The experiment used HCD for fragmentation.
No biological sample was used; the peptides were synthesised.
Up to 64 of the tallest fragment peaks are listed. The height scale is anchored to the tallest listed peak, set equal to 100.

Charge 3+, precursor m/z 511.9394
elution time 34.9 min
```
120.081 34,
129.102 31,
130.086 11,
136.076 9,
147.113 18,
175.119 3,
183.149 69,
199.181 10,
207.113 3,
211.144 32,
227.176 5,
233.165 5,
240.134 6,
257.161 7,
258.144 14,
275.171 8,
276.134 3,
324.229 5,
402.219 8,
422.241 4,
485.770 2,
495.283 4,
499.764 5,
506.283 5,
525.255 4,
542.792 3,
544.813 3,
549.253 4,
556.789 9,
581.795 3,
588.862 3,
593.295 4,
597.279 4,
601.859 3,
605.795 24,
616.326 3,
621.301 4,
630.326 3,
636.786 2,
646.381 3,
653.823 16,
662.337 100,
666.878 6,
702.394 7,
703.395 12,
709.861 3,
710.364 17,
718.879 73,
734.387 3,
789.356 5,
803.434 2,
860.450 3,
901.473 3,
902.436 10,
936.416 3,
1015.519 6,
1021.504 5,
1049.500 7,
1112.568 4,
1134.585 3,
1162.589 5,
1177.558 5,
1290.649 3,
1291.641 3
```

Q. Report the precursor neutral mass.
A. The value is 1532.796 Da, the product of (m/z − 1.00728) and 3.

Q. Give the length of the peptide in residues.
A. A total of 12 residues.

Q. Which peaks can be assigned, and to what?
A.
120.081  imm(F)
129.102  y1-18
130.086  y1-17
147.113  y1
183.149  a2
199.181  int. LI-28
211.144  b2
227.176  int. LI
257.161  y2-18
258.144  y2-17
275.171  y2
276.134  int. FQ
324.229  b3
422.241  y3
499.764  b8^2+
549.253  y8^2+
556.789  b9^2+
597.279  y9-17^2+
605.795  y9^2+
630.326  b10^2+
653.823  y10-17^2+
662.337  y10^2+
710.364  y11-17^2+
718.879  y11^2+
1112.568  b9

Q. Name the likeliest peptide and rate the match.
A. PLIIRMNC(+57.02)NFQK
Estimated confidence: very high, 99%
Not ruled out: none in contention

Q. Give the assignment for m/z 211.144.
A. You are looking at b2 at m/z 211.144, which corresponds to the first 2 residues (PL), charge 1+.

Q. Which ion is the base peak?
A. The m/z 662.337 peak is y10^2+, meaning the last 10 residues (IIRMNCNFQK), charge 2+.

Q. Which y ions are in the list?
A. y1, y2, y3, y8, y9, y10 and y11.